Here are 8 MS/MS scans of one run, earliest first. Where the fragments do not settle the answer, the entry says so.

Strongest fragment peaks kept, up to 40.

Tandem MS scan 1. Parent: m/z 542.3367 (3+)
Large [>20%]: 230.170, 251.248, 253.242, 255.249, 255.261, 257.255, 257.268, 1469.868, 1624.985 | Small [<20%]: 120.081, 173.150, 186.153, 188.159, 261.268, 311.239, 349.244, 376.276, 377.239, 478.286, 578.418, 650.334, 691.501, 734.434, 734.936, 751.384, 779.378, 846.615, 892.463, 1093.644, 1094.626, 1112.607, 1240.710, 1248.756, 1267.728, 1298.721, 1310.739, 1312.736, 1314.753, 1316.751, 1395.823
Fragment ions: 376.276 y1 +K(+229.16), 846.615 y3 +LK(+229.16), 1248.756 y7, 377.239 b1 +(+229.16)-F, 650.334 b4 +GSE, 779.378 b5 +E, 892.463 b6 +L, 349.244 a1, 751.384 a5, 1624.985 p, 120.081 immonium F, 230.170 cleaved tag
Rank 1: (+229.16)-FGSEELK(+229.16)K(+229.16) - leaning
Measured neutral mass: 1623.988 Da

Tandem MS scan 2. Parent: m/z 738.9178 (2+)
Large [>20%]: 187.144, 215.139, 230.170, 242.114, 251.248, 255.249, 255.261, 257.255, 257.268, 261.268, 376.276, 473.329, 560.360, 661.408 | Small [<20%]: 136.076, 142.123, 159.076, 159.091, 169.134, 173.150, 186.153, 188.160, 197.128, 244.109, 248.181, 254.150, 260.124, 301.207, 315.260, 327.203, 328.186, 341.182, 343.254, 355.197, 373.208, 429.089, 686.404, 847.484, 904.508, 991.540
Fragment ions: 376.276 y1 +K(+229.16), 473.329 y2 +P, 560.360 y3 +S, 661.408 y4 +T, 847.484 y5 +W, 904.508 y6 +G, 991.540 y7 +S, 215.139 b2 +LT, 373.208 b4 +GT, 197.128 b2-H2O, 254.150 b3-H2O, 355.197 b4-H2O, 187.144 a2, 242.114 int TGT-H2O, 260.124 int TGT, 159.091 immonium W, 230.170 cleaved tag
Rank 1: LTGTLSGWTSPK(+229.16) - confident
Modifications: a TMT 6/10/11-plex tag on K12
Calculated mass: 1475.8187 Da
Backbone bonds with an ion: 9 of 11
Measured neutral mass: 1475.821 Da

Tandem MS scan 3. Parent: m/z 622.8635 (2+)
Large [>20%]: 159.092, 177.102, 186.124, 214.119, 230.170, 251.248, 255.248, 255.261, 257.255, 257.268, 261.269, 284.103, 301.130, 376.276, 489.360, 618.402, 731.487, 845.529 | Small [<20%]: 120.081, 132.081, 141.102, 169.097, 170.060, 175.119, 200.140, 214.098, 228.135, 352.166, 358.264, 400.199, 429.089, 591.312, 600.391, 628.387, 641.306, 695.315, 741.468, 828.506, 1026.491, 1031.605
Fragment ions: 376.276 y1 +K(+229.16), 489.360 y2 +L, 618.402 y3 +E, 731.487 y4 +I, 845.529 y5 +N, 1031.605 y6 +W, 214.119 b2 +NV, 400.199 b3 +W, 358.264 y1-H2O, 600.391 y3-H2O, 828.506 y5-NH3, 186.124 a2, 200.140 int NI-CO, 228.135 int NI, 301.130 int WN, 159.092 immonium W, 230.170 cleaved tag
Rank 1: NVWNIELK(+229.16) - confident
Modifications: a TMT 6/10/11-plex tag on K8
Calculated mass: 1243.7128 Da
Backbone bonds with an ion: 6 of 7
Measured neutral mass: 1243.712 Da

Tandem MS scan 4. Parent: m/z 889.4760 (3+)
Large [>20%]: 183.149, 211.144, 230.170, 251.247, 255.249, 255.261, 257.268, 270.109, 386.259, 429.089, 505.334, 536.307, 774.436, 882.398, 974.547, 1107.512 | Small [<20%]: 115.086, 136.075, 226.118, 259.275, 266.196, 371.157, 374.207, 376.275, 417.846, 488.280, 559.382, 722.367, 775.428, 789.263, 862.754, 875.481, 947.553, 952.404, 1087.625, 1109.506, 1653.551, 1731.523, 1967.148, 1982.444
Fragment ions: 376.275 y1 +K(+229.16), 536.307 y2 +C(+57.02), 722.367 y4 +GE, 882.398 y5 +C(+57.02), 1107.512 y7 +PQ, 505.334 b2 +FK(+229.16), 774.436 b5 +PGD, 875.481 b6 +T, 974.547 b7 +V, 1087.625 b8 +I, 270.109 int PGD, 371.157 int PGDT, 374.207 int PLY, 136.075 immonium Y, 230.170 cleaved tag
Rank 1: FK(+229.16)PGDTVIPLYVPQC(+57.02)GEC(+57.02)K(+229.16) - confident
Modifications: a TMT 6/10/11-plex tag on K2, carbamidomethylation on C15, carbamidomethylation on C18 and a TMT 6/10/11-plex tag on K19
Calculated mass: 2665.4014 Da
Backbone bonds with an ion: 10 of 18
Measured neutral mass: 2665.406 Da

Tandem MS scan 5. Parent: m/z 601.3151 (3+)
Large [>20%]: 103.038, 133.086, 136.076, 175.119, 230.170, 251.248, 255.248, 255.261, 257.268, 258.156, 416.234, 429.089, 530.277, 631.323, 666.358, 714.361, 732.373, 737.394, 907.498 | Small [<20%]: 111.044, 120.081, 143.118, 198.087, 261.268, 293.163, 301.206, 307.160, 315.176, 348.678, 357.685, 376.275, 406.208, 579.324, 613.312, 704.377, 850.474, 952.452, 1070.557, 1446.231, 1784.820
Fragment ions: 175.119 y1 +R, 579.324 y5, 666.358 y6 +S, 737.394 y7 +A, 850.474 y8 +L, 907.498 y9 +G, 1070.557 y10 +Y, 301.206 b1 +(+229.16)-A, 416.234 b2 +N(+0.98), 530.277 b3 +N, 631.323 b4 +T, 732.373 b5 +T, 952.452 b7 +YG, 258.156 y2-H2O, 406.208 y3-NH3, 613.312 b4-H2O, 714.361 b5-H2O, 704.377 a5, 120.081 immonium F, 136.076 immonium Y, 230.170 cleaved tag
Rank 1: (+229.16)-AN(+0.98)NTTYGLASGVFTR - fairly confident
Modifications: a TMT 6/10/11-plex tag on the N-terminus and deamidation on N2
Calculated mass: 1800.9209 Da
Backbone bonds with an ion: 11 of 14
Measured neutral mass: 1800.923 Da

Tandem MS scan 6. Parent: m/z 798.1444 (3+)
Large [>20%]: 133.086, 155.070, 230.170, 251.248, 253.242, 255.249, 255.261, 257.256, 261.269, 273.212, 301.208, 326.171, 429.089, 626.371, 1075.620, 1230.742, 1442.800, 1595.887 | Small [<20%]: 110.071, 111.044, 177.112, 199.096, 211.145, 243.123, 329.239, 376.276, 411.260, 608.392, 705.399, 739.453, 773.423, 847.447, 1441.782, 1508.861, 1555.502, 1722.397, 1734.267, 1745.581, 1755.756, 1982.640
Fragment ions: 376.276 y1 +K(+229.16), 705.399 y4 +EEA, 1230.742 y7 +PAK(+229.16), 301.208 b1 +(+229.16)-A, 626.371 b4 +PLD, 739.453 b5 +I, 273.212 a1, 326.171 int PLD, 230.170 cleaved tag
Rank 1: (+229.16)-APLDIPIPDPAK(+229.16)EEAK(+229.16) via the M+1 peak - fairly confident
Modifications: a TMT 6/10/11-plex tag on the N-terminus, a TMT 6/10/11-plex tag on K12 and a TMT 6/10/11-plex tag on K16
Calculated mass: 2390.4029 Da
Backbone bonds with an ion: 6 of 15
Measured neutral mass: 2391.411 Da (M+1 peak)

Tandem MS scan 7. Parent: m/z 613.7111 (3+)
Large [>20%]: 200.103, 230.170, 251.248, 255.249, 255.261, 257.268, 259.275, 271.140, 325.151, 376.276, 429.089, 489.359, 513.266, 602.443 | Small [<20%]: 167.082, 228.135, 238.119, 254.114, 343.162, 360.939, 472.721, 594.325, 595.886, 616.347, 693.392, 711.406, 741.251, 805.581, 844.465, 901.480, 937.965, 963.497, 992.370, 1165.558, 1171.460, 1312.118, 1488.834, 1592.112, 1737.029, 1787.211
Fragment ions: 376.276 y1 +K(+229.16), 489.359 y2 +I, 602.443 y3 +I, 200.103 b2 +QA, 271.140 b3 +A, 513.266 b5 +IE, 711.406 b7 +VV, 254.114 b3-NH3, 594.325 b6-H2O, 693.392 b7-H2O, 343.162 int PSAS, 230.170 cleaved tag
Rank 1: QAAIEVVPSASALIIK(+229.16) - fairly confident
Modifications: a TMT 6/10/11-plex tag on K16
Calculated mass: 1838.1080 Da
Backbone bonds with an ion: 7 of 15
Measured neutral mass: 1838.111 Da

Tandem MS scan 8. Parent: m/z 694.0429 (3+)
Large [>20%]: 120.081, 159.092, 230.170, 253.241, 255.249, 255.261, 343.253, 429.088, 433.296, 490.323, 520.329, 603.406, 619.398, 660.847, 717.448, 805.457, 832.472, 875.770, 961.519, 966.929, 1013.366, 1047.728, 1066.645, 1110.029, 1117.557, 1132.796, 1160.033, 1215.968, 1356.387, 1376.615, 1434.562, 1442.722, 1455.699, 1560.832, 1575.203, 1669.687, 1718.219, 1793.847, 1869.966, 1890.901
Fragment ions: 433.296 y2 +GK(+229.16), 520.329 y3 +S, 619.398 y4 +V, 805.457 y6 +DA, 343.253 b1 +(+229.16)-L, 490.323 b2 +F, 603.406 b3 +I, 717.448 b4 +N, 832.472 b5 +N(+0.98), 961.519 b6 +E, 120.081 immonium F, 159.092 immonium W, 230.170 cleaved tag
Rank 1: (+229.16)-LFINN(+0.98)EWQDAVSGK(+229.16) - fairly confident
Modifications: a TMT 6/10/11-plex tag on the N-terminus, deamidation on N5 and a TMT 6/10/11-plex tag on K14
Calculated mass: 2079.1043 Da
Backbone bonds with an ion: 10 of 13
Measured neutral mass: 2079.107 Da

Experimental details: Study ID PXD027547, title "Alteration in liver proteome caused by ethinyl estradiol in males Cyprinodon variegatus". The origin of the sample is Cyprinodon variegatus. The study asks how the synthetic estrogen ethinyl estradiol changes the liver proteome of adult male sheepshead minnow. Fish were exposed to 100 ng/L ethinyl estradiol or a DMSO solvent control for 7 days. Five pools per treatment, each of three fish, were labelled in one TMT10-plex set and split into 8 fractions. Conditions of this sample: run type: fraction series; material: liver; sex: male; TMT mix: 5 ethinyl estradiol 100 ng/L pools and 5 solvent control (DMSO) pools; time: 7 days exposure. For digestion, trypsin was used. Mass spectrometer: LTQ Orbitrap Elite.